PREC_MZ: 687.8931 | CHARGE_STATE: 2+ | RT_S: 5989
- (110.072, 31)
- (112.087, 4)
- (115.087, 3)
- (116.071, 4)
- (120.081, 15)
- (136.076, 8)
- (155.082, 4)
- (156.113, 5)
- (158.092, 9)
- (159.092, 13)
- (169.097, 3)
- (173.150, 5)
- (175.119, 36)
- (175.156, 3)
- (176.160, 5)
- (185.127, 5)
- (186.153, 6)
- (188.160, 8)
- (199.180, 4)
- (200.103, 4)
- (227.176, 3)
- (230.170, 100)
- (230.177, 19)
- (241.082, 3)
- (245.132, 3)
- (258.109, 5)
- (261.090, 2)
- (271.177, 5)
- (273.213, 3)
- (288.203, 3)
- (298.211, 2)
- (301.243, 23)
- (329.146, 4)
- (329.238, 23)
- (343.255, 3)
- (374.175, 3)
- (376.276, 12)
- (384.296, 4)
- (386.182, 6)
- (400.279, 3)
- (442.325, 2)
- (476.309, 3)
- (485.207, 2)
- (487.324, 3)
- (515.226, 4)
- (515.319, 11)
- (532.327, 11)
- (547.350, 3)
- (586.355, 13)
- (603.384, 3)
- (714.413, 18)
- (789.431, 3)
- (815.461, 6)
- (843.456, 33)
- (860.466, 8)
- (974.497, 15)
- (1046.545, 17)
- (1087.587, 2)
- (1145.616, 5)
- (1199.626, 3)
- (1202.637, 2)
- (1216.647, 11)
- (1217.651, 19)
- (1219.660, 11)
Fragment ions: 175.119 y1 +R; 288.203 y2 +L; 532.327 y4 +ML; 789.431 y6 +QE; 860.466 y7 +A; 1046.545 y8 +W; 329.238 b1 +[+229.1629]-V; 515.319 b2 +W; 586.355 b3 +A; 714.413 b4 +Q; 843.456 b5 +E; 974.497 b6 +M; 1087.587 b7 +L; 158.092 y1-NH3; 271.177 y2-NH3; 301.243 a1; 487.324 a2; 815.461 a5; 199.180 internal-LL-CO; 200.103 internal-AQ; 227.176 internal-LL; 245.132 internal-ML; 258.109 internal-QE; 261.090 internal-EM; 329.146 internal-AQE; 374.175 internal-EML; 386.182 internal-WAQ; 515.226 internal-WAQE; 112.087 immonium R-NH3; 159.092 immonium W; 230.170 whole tag
Assignment: [+229.1629]-VWAQEMLLR
Est. probability: 0.99
Molecular formula: C60[13C]4H104N15[15N]O15S | Matched intensity: 64% | Bonds covered: 8 of 8 | From protein: Epidermal growth factor receptor kinase substrate 8-like protein 1 (EPS8L1, Q8TE68) | Residues: 71-79 | Protein's organism: Homo sapiens | Order not shown by the fragments: none

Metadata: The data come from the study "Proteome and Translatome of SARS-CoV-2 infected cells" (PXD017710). Biological source: Homo sapiens. Sample conditions: run type: fraction series; material: cells; fraction: 7. Enzyme: trypsin. Fragment spectra were generated by HCD and measured on Q Exactive HF.